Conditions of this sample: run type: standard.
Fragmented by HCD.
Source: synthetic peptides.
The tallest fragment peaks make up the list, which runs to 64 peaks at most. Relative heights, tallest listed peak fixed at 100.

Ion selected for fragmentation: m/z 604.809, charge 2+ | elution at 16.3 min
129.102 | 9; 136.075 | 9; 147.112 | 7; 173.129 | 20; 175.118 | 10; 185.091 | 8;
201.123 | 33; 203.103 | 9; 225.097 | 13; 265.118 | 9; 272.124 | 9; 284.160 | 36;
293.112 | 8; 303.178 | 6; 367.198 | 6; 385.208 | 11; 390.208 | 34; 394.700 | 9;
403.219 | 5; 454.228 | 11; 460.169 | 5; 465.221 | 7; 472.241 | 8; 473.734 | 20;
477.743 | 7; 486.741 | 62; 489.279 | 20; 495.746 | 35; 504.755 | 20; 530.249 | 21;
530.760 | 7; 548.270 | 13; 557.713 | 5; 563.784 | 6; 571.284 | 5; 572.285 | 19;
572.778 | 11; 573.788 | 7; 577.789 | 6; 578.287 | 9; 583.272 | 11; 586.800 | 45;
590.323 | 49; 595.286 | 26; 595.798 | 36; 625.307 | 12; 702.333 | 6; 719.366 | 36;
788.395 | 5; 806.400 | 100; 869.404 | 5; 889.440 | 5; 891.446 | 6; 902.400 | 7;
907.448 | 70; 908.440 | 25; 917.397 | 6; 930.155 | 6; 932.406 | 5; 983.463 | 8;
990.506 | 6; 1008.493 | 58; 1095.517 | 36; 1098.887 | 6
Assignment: LSTTSETVSQR (0.99)
Modifications: none; Elemental formula: C48H85N15O21; Calculated monoisotopic mass: 1207.6044 Da; Bond coverage: 10 of 10; Precursor neutral mass: 1207.603 Da; Stretches of unproven order: none
Ions assigned:
129.102 | 9 none; 136.075 | 9 none; 147.112 | 7 none; 173.129 | 20 a2; 175.118 | 10 y1; 185.091 | 8 TT-H2O internal;
201.123 | 33 b2; 203.103 | 9 TT internal; 225.097 | 13 none; 265.118 | 9 none; 272.124 | 9 none; 284.160 | 36 b3-H2O;
293.112 | 8 none; 303.178 | 6 y2; 367.198 | 6 none; 385.208 | 11 b4-H2O; 390.208 | 34 y3; 394.700 | 9 y7-H2O²⁺;
403.219 | 5 b4; 454.228 | 11 y8²⁺; 460.169 | 5 none; 465.221 | 7 none; 472.241 | 8 b5-H2O; 473.734 | 20 none;
477.743 | 7 none; 486.741 | 62 none; 489.279 | 20 y4; 495.746 | 35 y9-H2O²⁺; 504.755 | 20 y9²⁺; 530.249 | 21 none;
530.760 | 7 none; 548.270 | 13 y10²⁺; 557.713 | 5 none; 563.784 | 6 none; 571.284 | 5 none; 572.285 | 19 none;
572.778 | 11 none; 573.788 | 7 none; 577.789 | 6 none; 578.287 | 9 none; 583.272 | 11 none; 586.800 | 45 none;
590.323 | 49 y5; 595.286 | 26 none; 595.798 | 36 precursor-H2O²⁺; 625.307 | 12 none; 702.333 | 6 b7-H2O; 719.366 | 36 y6;
788.395 | 5 y7-H2O; 806.400 | 100 y7; 869.404 | 5 none; 889.440 | 5 y8-H2O; 891.446 | 6 none; 902.400 | 7 none;
907.448 | 70 y8; 908.440 | 25 none; 917.397 | 6 none; 930.155 | 6 none; 932.406 | 5 none; 983.463 | 8 none;
990.506 | 6 none; 1008.493 | 58 y9; 1095.517 | 36 y10; 1098.887 | 6 none